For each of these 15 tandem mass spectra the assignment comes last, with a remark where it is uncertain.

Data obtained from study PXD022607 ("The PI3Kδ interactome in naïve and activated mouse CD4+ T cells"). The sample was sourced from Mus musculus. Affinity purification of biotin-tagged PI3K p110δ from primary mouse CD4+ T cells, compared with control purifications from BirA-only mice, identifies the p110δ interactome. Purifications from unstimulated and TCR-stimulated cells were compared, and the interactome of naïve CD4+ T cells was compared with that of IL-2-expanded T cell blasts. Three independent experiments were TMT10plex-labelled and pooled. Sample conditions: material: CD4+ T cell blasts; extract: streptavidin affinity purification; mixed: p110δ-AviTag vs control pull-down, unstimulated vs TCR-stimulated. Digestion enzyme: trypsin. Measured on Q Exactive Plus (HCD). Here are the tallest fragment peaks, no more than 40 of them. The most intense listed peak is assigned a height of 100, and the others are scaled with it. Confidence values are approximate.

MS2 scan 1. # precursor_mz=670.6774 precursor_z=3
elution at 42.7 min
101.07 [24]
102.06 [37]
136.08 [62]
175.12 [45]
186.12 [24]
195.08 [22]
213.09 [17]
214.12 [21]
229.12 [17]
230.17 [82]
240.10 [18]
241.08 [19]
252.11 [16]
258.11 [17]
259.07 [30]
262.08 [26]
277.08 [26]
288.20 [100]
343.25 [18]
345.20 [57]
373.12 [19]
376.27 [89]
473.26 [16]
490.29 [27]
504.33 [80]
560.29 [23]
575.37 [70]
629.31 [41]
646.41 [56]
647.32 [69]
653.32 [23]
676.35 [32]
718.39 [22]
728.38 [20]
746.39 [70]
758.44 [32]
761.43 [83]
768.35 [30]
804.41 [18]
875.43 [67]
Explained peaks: y1 +K(tmt) 376.27; y2 +Q 504.33; y3 +A 575.37; y4 +A 646.41; y5 +D 761.43; b1 +(tmt)-N(deam) 345.20; b3 +GA 473.26; b4 +S 560.29; b5 +S 647.32; b6 +V 746.39; b7 +E 875.43; b5-H2O 629.31; b6-H2O 728.38; a6 718.39; int VE 229.12; int DAA 258.11; int EM(ox)-H2O 259.07; int M(ox)N 262.08; int EM(ox) 277.08; imm Q 101.07; imm E 102.06; cleaved tag 230.17
Possible peptides: {"(tmt)-N(deam)GASSVEM(ox)NLDAAQK(tmt)": "firm"}
PTMs: a TMT 6/10/11-plex tag on the N-terminus, deamidation on N1, oxidation on M8 and a TMT 6/10/11-plex tag on K15 | Error: -1.9 ppm | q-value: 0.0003

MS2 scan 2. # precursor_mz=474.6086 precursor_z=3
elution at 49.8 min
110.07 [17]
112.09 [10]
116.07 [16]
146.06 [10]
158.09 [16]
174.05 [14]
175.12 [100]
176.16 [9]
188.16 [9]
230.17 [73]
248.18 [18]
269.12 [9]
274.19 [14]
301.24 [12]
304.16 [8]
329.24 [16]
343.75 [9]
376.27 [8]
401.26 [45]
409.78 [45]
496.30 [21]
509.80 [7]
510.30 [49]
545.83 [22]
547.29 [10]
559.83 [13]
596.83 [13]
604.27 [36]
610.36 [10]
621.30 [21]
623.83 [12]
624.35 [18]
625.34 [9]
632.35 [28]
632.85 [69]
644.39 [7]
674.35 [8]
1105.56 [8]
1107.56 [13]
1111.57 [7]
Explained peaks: y1 +R 175.12; y2 +E 304.16; y4 +W(diox)V 621.30; y6++ +K(tmt)D 547.29; b1 +(tmt)-V 329.24; b2++ +K(tmt) 343.75; b3++ +D 401.26; b4++ +W(diox) 510.30; b5++ +V 559.83; b6++ +E 624.35; y1-NH3 158.09; y4-NH3 604.27; a1 301.24; imm R-NH3 112.09; cleaved tag 230.17
Possible peptides: {"(tmt)-VK(tmt)DW(diox)VER": "good"}
PTMs: a TMT 6/10/11-plex tag on the N-terminus, a TMT 6/10/11-plex tag on K2 and dioxidation on W4 | Error: -2.8 ppm | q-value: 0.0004

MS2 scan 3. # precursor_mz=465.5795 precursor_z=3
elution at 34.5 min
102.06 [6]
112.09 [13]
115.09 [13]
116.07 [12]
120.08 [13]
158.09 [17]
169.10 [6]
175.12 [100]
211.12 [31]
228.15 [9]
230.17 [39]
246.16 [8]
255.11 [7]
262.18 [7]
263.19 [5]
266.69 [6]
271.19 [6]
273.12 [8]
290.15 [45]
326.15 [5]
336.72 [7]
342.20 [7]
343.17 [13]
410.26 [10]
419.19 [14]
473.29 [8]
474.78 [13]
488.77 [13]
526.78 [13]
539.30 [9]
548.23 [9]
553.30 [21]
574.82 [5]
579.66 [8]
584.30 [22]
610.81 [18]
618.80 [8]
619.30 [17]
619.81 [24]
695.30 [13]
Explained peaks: y1 +R 175.12; y2 +D 290.15; y3 +E 419.19; y4 +E 548.23; y5 +F 695.30; y6++ +K(tmt) 526.78; y7++ +D 584.30; b2 +AR 228.15; b3 +D 343.17; b6++ +K(tmt)FE 488.77; b7++ +E 553.30; b8++ +D 610.81; y1-NH3 158.09; y2-NH3 273.12; b2-NH3 211.12; b3-NH3 326.15; b4-NH3++ 342.20; int DK(tmt) 473.29; imm E 102.06; imm R-NH3 112.09; imm F 120.08; cleaved tag 230.17
Possible peptides: {"ARDK(tmt)FEEDR": "firm"}
PTMs: a TMT 6/10/11-plex tag on K4 | Error: +1.0 ppm | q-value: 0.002

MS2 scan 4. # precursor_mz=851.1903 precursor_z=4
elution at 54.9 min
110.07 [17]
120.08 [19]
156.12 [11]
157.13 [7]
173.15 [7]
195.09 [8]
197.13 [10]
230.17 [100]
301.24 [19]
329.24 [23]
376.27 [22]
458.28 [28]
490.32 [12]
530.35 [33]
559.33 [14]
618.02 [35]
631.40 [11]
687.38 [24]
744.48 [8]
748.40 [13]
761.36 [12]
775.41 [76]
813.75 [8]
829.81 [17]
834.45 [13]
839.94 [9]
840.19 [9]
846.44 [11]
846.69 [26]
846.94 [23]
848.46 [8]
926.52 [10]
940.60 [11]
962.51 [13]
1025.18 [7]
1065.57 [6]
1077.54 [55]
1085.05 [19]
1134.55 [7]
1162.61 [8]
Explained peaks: y1 +K(tmt) 376.27; y2 +N 490.32; y4 +EE 748.40; y11++ 926.52; y11+++ 618.02; y13++ +YD 1065.57; y15++ +GH 1162.61; y15+++ 775.41; y16+++ +N(deam) 813.75; b1 +(tmt)-V 329.24; b2 +E 458.28; b3 +T 559.33; b4 +Q 687.38; b5 +F 834.45; b6 +Q 962.51; b7 +N(deam) 1077.54; b8 +G 1134.55; a1 301.24; precursor-H2O++++ 846.44; precursor-NH3++++ 846.69; int GH 195.09; imm H 110.07; imm F 120.08; cleaved tag 230.17; precursor-NH3++++ M+1 846.94
Possible peptides: {"(tmt)-VETQFQN(deam)GHYDK(tmt)C(cam)VFALREENK(tmt) isolated at M+1": "good"}
PTMs: a TMT 6/10/11-plex tag on the N-terminus, deamidation on N7, a TMT 6/10/11-plex tag on K12, carbamidomethylation on C13 and a TMT 6/10/11-plex tag on K22

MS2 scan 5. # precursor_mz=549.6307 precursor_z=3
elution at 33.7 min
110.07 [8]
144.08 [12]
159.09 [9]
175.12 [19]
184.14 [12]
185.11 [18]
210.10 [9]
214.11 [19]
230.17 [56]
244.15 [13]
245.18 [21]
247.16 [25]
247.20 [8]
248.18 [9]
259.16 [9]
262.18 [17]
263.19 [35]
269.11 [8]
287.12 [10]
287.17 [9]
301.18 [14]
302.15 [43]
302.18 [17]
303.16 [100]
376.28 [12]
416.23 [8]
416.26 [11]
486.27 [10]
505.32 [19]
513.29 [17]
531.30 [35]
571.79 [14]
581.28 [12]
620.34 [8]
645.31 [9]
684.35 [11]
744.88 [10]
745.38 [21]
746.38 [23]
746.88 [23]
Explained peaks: y1 +K(tmt) 376.28; y2 +E 505.32; y3 +N(deam) 620.34; b2 +(tmt)-GE 416.23; b8++ 571.79; b4-NH3 684.35; cleaved tag 230.17
Possible peptides: {"(tmt)-GEERPTQN(deam)EK(tmt)": "tentative"}

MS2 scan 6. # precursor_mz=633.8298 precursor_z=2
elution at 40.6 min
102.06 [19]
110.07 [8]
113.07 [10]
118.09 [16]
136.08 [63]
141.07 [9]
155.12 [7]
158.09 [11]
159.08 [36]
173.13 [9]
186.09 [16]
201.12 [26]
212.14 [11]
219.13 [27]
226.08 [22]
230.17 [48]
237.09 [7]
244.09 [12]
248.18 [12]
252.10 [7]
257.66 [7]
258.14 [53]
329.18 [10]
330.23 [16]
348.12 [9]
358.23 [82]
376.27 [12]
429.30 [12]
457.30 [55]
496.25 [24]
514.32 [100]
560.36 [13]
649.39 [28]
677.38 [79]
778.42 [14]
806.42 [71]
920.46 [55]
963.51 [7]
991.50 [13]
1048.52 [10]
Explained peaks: y1 +V 118.09; y2 +T 219.13; b1 +(tmt)-Q 358.23; b2 +V 457.30; b3 +G 514.32; b4 +Y 677.38; b5 +E 806.42; b6 +N 920.46; b7 +A 991.50; b8 +G 1048.52; y2-H2O 201.12; y3-H2O 258.14; y4-H2O 329.18; a1 330.23; a2 429.30; a4 649.39; a5 778.42; a7 963.51; int GT-H2O 141.07; int NA-CO 158.09; int GT 159.08; int NA 186.09; int EN-H2O 226.08; int EN 244.09; imm E 102.06; imm Y 136.08; cleaved tag 230.17
Possible peptides: {"(tmt)-QVGYENAGTV": "firm"}
PTMs: a TMT 6/10/11-plex tag on the N-terminus | Error: -0.3 ppm | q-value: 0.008

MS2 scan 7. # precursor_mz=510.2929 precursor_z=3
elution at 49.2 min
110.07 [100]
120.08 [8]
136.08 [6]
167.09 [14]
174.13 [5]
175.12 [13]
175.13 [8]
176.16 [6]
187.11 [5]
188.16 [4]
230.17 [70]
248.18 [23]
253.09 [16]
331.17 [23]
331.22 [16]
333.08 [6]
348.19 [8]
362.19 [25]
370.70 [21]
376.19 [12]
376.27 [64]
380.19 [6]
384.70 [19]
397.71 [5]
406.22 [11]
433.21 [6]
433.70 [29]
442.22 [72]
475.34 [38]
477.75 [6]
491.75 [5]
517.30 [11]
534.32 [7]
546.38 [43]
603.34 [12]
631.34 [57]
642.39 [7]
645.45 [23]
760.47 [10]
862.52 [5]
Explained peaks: y1 +K(tmt) 376.27; y2 +V 475.34; y3 +A 546.38; y4 +V 645.45; y5 +D 760.47; b1 +(tmt)-T 331.22; b2 +W 517.30; b3 +N 631.34; b4++ +H 384.70; b5++ +D 442.22; b6++ +V 491.75; b4-NH3++ 376.19; b5-H2O++ 433.21; b5-NH3++ 433.70; a3 603.34; int HD 253.09; imm H 110.07; cleaved tag 230.17
Possible peptides: {"(tmt)-TWNHDVAVK(tmt) isolated at M+1": "firm"}
PTMs: a TMT 6/10/11-plex tag on the N-terminus and a TMT 6/10/11-plex tag on K9 | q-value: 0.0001

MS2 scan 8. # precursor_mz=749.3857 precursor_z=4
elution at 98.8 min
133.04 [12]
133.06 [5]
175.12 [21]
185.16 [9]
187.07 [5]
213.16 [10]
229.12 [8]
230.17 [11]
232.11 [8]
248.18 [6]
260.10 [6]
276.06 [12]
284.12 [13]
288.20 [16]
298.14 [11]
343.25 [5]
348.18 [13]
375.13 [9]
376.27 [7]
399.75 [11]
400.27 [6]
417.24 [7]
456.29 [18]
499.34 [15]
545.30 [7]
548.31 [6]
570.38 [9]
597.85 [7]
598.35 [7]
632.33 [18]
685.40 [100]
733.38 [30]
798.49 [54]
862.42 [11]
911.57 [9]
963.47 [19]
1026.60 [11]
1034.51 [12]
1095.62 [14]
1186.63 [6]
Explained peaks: y1 +R 175.12; y2 +L 288.20; y3 +E 417.24; y4 +Q 545.30; y5 +S 632.33; y6 +T 733.38; y7 +E 862.42; y8 +T 963.47; y9 +A 1034.51; b1 +(tmt)-L 343.25; b2 +G 400.27; b3 +V 499.34; b4 +A 570.38; b5 +D 685.40; b6 +I 798.49; b7 +I 911.57; b8 +D 1026.60; b9 +C(cam) 1186.63; int VL-CO 185.16; int AD 187.07; int VL 213.16; int DI 229.12; int C(cam)V-CO 232.11; int C(cam)V 260.10; int DC(cam) 276.06; int DC(cam)V 375.13; imm C(cam) 133.04; cleaved tag 230.17
Possible peptides: {"(tmt)-LGVADIIDC(cam)VVLASSSEATETSQELR isolated at M+2": "firm"}
PTMs: a TMT 6/10/11-plex tag on the N-terminus and carbamidomethylation on C9 | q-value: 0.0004

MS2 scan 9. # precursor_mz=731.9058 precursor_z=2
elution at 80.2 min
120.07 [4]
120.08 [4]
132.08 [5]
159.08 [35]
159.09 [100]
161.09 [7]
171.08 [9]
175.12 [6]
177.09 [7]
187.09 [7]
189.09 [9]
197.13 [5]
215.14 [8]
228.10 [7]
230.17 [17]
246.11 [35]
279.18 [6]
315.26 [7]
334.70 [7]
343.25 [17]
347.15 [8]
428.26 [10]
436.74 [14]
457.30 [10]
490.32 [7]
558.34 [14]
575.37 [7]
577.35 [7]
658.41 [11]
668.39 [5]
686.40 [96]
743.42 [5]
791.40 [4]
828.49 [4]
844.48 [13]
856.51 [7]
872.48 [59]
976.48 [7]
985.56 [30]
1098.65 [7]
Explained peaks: y1 +T 120.07; y2 +G 177.09; b1 +(tmt)-I 343.25; b2 +N 457.30; b3 +T 558.34; b4 +Q 686.40; b5 +W 872.48; b6 +L 985.56; b7 +L 1098.65; y2-H2O 159.08; y3-H2O 246.11; y4-H2O 347.15; b4-H2O 668.39; a1 315.26; a4 658.41; a5 844.48; int TS-CO 161.09; int TS-H2O 171.08; int TS 189.09; int LT-H2O 197.13; int LT 215.14; imm W 159.09; cleaved tag 230.17
Possible peptides: {"(tmt)-INTQWLLTSGT": "firm"}
PTMs: a TMT 6/10/11-plex tag on the N-terminus | Error: -4.1 ppm

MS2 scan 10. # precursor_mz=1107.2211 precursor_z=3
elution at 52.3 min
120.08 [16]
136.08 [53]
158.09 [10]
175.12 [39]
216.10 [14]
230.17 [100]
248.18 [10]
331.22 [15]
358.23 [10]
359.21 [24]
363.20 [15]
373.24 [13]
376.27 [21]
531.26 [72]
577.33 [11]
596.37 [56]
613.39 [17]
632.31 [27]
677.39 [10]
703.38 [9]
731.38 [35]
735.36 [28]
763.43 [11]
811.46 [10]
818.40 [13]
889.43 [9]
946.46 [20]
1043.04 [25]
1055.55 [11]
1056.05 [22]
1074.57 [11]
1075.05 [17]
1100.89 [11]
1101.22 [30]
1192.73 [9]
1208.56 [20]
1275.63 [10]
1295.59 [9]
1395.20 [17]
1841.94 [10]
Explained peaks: y1 +R 175.12; y3 +TS 363.20; y5 +TI 577.33; y7 +SV 763.43; y9++ +K(tmt)A 596.37; y17++ 1055.55; b1 +(tmt)-E 359.21; b3 +GD 531.26; b4 +T 632.31; b5 +V 731.38; b6 +S 818.40; b7 +Q 946.46; b9 +FD 1208.56; b10 +S 1295.59; y1-NH3 158.09; a1 331.22; a5 703.38; precursor-NH3+++ 1100.89; int SQ 216.10; imm F 120.08; cleaved tag 230.17; y17++ M+1 1056.05; precursor-NH3+++ M+1 1101.22
Possible peptides: {"(tmt)-EGDTVSQFDSIC(cam)EVQSDK(tmt)ASVTITSR isolated at M+2": "firm"}
PTMs: a TMT 6/10/11-plex tag on the N-terminus, carbamidomethylation on C12 and a TMT 6/10/11-plex tag on K18 | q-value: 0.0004

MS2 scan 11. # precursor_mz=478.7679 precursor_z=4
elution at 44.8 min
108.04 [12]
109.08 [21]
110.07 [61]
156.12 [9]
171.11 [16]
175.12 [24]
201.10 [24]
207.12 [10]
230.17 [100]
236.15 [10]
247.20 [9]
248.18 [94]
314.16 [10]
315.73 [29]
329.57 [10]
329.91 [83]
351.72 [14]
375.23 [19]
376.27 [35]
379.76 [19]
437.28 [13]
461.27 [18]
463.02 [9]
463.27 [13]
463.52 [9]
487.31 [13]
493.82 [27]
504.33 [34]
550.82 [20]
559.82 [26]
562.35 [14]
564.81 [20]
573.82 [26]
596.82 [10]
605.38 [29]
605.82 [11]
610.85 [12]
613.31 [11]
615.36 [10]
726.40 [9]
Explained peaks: y1 +K(tmt) 376.27; y2 +Q 504.33; y3 +T 605.38; y4++ +P 351.72; y9++ 610.85; b8++ 605.82; y2-NH3 487.31; b8-H2O++ 596.82; imm H 110.07; cleaved tag 230.17
Possible peptides: {"(tmt)-WM(diox)LAGRPHPTQK(tmt)": "speculative", "(tmt)-W(diox)MLAGRPHPTQK(tmt)": "speculative"}
Same sequence; the site is what is uncertain.

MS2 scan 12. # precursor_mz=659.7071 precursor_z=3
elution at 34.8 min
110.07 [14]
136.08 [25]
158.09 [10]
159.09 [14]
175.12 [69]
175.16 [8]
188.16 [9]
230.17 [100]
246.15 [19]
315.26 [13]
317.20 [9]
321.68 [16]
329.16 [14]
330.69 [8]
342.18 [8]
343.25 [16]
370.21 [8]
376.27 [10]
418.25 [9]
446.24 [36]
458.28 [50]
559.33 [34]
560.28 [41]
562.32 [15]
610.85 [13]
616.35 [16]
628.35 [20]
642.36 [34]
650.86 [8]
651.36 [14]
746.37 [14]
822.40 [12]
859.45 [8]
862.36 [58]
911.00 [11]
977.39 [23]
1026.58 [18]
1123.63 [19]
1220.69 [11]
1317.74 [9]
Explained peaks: y1 +R 175.12; y6 1026.58; y7 +P 1123.63; y7++ 562.32; y8 +P 1220.69; y8++ 610.85; y9 +P 1317.74; b1 +(tmt)-S 317.20; b2 +E 446.24; b3 +I 559.33; y1-NH3 158.09; y2-H2O 329.16; y9-NH3++ 650.86; b4-H2O 642.36; a2 418.25; cleaved tag 230.17
Possible peptides: {"(tmt)-SEITPPPPQPK(tmt)D(cam)R": "fair"}

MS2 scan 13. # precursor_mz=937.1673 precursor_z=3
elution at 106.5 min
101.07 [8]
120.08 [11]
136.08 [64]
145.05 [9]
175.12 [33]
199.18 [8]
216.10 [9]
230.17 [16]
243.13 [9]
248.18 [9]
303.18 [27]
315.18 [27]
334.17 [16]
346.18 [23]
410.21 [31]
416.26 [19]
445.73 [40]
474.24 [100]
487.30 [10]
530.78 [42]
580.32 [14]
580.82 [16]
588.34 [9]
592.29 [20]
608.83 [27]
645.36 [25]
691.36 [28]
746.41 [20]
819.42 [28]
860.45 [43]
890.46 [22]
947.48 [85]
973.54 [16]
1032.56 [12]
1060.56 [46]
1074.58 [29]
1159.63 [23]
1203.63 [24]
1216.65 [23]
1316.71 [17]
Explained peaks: y1 +R 175.12; y3 +GA 303.18; y4 +L 416.26; y5 +A 487.30; y6 +T 588.34; y7 +G 645.36; y8 +T 746.41; y9 +N 860.45; y10 +L 973.54; y11 +T 1074.58; y12 +E 1203.63; y13 +L 1316.71; b3 +(tmt)-TTC(cam) 592.29; b4 +V 691.36; b5 +Q 819.42; b6 +A 890.46; b7 +G 947.48; b8 +L 1060.56; b9 +V 1159.63; b10 +G 1216.65; a8 1032.56; int NT 216.10; int LE 243.13; int GYL 334.17; imm Q 101.07; imm Y 136.08; cleaved tag 230.17
Possible peptides: {"(tmt)-TTC(cam)VQAGLVGYLLETLNTGTALGAR isolated at M+1": "firm"}
PTMs: a TMT 6/10/11-plex tag on the N-terminus and carbamidomethylation on C3 | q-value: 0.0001

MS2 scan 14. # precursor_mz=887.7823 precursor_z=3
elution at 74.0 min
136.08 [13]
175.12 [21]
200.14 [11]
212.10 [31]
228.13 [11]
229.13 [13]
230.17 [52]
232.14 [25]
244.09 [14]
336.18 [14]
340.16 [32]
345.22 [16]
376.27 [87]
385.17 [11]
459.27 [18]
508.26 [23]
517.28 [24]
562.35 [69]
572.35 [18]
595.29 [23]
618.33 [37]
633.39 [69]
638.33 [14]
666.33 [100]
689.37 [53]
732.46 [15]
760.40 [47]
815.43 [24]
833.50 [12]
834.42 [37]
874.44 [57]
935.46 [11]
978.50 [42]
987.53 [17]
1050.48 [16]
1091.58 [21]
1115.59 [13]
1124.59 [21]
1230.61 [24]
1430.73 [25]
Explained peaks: y1 +R 175.12; y2 +G 232.14; y3 +L 345.22; y4 +N 459.27; y5 +L 572.35; y7 +NE 815.43; y8 +Y 978.50; y9 +L 1091.58; y12 +PNQ 1430.73; b3 +(tmt)-SAE 517.28; b4 +T 618.33; b5 +A 689.37; b6 +A 760.40; b7 +N 874.44; b8 +L 987.53; b9 +Q 1115.59; b10 +D 1230.61; int NL-CO 200.14; int PN 212.10; int NL 228.13; int QD 244.09; int PNQ 340.16; imm Y 136.08; cleaved tag 230.17
Possible peptides: {"(tmt)-SAETAANLQDPNQLYNELNLGR isolated at M+1": "firm"}
PTMs: a TMT 6/10/11-plex tag on the N-terminus | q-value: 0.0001

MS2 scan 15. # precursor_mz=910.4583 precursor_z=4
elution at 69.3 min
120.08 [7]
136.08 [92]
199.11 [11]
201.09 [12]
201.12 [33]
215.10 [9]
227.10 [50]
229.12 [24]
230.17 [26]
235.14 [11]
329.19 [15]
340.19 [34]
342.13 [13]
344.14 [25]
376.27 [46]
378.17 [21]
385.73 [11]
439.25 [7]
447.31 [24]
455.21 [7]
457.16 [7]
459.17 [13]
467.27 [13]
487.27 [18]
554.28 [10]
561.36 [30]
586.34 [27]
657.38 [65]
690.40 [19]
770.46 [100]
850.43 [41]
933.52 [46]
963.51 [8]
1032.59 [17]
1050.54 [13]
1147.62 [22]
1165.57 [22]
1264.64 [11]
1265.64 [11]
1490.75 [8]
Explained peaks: y1 +K(tmt) 376.27; y2 +A 447.31; y3 +N 561.36; y4 +E 690.40; y5 +C(cam) 850.43; y6 +I 963.51; y7 +S 1050.54; y8 +D 1165.57; y9 +V 1264.64; b2 +(tmt)-EQ 487.27; b3 +V 586.34; b4 +A 657.38; b5 +L 770.46; b6 +Y 933.52; b7 +V 1032.59; b8 +D 1147.62; b11 +LDD 1490.75; int PE-CO 199.11; int AE 201.09; int SI 201.12; int VD 215.10; int PE 227.10; int DL 229.12; int PEL 340.19; int DPE 342.13; int DLD 344.14; int YVD 378.17; int PELV 439.25; int DPEL 455.21; int EDDP 457.16; int DLDD 459.17; int PELVD 554.28; imm Y 136.08; cleaved tag 230.17; y9 M+1 1265.64
Possible peptides: {"(tmt)-EQVALYVDLDDIAEDDPELVDSIC(cam)ENAK(tmt) isolated at M+2": "good"}
PTMs: a TMT 6/10/11-plex tag on the N-terminus, carbamidomethylation on C24 and a TMT 6/10/11-plex tag on K28 | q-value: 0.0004